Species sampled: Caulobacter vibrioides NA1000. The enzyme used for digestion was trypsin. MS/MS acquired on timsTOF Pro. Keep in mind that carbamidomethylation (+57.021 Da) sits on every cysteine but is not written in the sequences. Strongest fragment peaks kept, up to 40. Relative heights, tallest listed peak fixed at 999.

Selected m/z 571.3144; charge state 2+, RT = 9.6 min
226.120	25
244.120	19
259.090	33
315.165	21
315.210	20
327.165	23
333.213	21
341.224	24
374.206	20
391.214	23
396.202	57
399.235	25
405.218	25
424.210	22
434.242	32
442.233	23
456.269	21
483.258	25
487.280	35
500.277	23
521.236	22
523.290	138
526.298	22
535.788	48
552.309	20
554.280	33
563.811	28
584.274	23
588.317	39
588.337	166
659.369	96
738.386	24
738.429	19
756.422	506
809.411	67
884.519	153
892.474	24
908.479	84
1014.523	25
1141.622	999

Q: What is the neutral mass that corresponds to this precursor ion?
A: With 1.00728 as the proton mass, (m/z − 1.00728) × 2 = 1140.614 Da.

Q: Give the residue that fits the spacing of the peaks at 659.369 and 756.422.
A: The distance between the peaks is 97.053, which fits the residue mass of proline (P), 97.053.

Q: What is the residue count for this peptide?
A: Its length is 12 residues.

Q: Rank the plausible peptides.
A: AADKPAPSAVSK
Conf.: 99%
Also possible: none in contention

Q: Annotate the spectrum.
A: 333.213 y3 +VSK, 588.337 y6 +PSA, 659.369 y7 +A, 756.422 y8 +P, 884.519 y9 +K, 500.277 y10++ +D, 535.788 y11++ +A, 483.258 b5, 738.386 b8 +APS, 809.411 b9 +A, 405.218 b9++, 908.479 b10 +V, 396.202 b9-H2O++, 1141.622 precursor, 315.165 ADK internal, 327.165 APSA internal, 523.290 PAPSAV internal